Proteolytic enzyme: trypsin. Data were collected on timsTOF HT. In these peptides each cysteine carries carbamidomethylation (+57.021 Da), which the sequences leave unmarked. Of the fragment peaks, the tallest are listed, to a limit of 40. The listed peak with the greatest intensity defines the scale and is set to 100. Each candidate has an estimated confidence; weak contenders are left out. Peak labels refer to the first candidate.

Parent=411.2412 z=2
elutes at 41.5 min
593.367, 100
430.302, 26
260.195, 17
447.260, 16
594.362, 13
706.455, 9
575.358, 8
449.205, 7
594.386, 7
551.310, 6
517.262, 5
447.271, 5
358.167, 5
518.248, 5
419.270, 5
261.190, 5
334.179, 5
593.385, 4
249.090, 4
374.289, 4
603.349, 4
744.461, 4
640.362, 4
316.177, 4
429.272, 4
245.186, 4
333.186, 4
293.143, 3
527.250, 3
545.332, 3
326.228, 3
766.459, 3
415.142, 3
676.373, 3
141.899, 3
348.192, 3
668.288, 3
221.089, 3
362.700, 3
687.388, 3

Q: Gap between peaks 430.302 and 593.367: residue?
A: Subtraction gives 163.065, which matches the residue mass of tyrosine (Y) (163.063).

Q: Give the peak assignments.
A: 260.195 (y2 +LK) | 430.302 (y4 +GI) | 593.367 (y5 +Y) | 706.455 (y6 +I) | 449.205 (b4) | 334.179 (int. IYG) | 447.260 (int. IYGI)

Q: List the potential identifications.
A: DIYGILK
Confidence: almost certain
Competing matches: none close

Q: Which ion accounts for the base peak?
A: m/z 593.367 is identified as y5, representing the last 5 residues (YGILK), charge 1+.